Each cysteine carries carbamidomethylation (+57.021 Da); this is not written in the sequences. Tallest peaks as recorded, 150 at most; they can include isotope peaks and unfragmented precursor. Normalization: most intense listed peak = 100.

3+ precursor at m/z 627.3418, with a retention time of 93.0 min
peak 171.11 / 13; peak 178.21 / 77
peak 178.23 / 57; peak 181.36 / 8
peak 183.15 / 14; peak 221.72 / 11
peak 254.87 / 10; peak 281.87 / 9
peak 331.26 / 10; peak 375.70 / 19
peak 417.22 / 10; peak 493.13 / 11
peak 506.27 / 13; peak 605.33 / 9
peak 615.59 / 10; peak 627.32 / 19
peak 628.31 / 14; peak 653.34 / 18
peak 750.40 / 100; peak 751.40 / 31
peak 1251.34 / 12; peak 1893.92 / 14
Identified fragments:
506.27,y(4)
653.34,y(5) +F
750.40,y(6) +P
375.70,y(6)++
171.11,b(2) +VA
605.33,b(10)-H2O++
751.40,y(6) 13C
Suggested sequence: VALK[+114.0429]LDQTFPFSLMR, probable
Mods: a diglycine remnant of ubiquitin on K4
Molecular formula: C86H138N22O23S
Calculated mass: 1879.0026 Da
Cleavages seen: 4 of 14
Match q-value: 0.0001
Protein: Rhomboid domain-containing protein 2 (RHBDD2, Q6NTF9)
Taxon: Homo sapiens
Measured neutral mass: 1879.004 Da

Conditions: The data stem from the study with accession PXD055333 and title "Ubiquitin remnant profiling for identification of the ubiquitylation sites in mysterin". The sample derives from Homo sapiens. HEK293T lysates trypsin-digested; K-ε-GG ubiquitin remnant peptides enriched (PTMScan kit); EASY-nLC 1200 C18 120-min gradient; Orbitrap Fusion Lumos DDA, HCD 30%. Recorded for this sample: strain: HEK293T; material: cells; genotype: mysterin RING finger and ATPase mutant (H4014N/K2426A/K2775A) overexpression; extract: K-ε-GG ubiquitin remnant peptide enrichment. Enzyme used for proteolysis: trypsin. Setup: Orbitrap Fusion Lumos, HCD.